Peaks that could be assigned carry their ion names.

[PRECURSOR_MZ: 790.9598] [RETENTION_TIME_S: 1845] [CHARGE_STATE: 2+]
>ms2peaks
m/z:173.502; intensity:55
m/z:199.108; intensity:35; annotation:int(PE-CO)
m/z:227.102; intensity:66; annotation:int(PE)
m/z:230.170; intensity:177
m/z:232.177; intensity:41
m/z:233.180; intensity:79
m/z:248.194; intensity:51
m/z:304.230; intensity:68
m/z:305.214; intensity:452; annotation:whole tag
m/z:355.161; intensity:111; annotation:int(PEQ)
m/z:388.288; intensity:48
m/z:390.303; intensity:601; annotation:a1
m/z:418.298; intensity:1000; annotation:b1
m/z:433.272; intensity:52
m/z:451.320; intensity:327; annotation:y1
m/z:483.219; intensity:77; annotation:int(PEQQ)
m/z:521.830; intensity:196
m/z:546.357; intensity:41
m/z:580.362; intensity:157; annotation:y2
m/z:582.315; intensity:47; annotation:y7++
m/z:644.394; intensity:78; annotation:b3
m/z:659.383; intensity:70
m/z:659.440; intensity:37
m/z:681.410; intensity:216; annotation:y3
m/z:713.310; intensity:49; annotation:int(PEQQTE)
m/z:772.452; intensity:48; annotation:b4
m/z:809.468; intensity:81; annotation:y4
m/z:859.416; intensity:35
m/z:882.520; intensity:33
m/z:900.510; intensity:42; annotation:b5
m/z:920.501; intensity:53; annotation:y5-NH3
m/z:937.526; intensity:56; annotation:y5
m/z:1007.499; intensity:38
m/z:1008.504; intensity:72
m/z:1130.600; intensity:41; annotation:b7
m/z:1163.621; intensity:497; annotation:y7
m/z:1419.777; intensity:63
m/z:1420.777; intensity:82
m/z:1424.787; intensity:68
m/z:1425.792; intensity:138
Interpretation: (tmtpro)-LPEQQTEK(tmtpro) - 99%
Calculated monoisotopic mass: 1579.9067 Da
Error: -1.0 ppm
Matched intensity: 74%
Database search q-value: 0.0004

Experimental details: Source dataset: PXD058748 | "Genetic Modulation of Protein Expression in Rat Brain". The sample analysed here came from Rattus norvegicus. Recorded for this sample: material: whole brain. Proteins were cut into peptides with trypsin. How were the spectra acquired? On Orbitrap Fusion, using HCD.